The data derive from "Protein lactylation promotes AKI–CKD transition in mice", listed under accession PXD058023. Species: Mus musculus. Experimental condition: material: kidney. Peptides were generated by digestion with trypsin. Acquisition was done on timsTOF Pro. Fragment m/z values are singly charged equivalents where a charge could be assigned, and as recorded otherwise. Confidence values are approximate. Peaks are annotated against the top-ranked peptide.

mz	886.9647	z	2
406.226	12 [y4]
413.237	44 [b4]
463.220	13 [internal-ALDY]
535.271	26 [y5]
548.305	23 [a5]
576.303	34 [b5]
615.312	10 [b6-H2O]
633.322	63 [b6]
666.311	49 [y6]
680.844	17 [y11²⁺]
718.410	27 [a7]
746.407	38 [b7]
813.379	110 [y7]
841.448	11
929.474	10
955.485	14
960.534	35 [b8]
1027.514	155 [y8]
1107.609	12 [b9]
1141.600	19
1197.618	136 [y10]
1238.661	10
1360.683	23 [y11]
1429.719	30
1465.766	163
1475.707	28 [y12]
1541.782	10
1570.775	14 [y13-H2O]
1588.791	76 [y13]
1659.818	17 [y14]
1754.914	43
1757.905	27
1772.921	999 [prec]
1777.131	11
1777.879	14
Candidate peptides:
1. LALDYGIK(hib)FMETSAK	90%
Calculated mass: 1771.9066 Da | Precursor error: +4.6 ppm | Explained intensity: 84% | Species: Mus musculus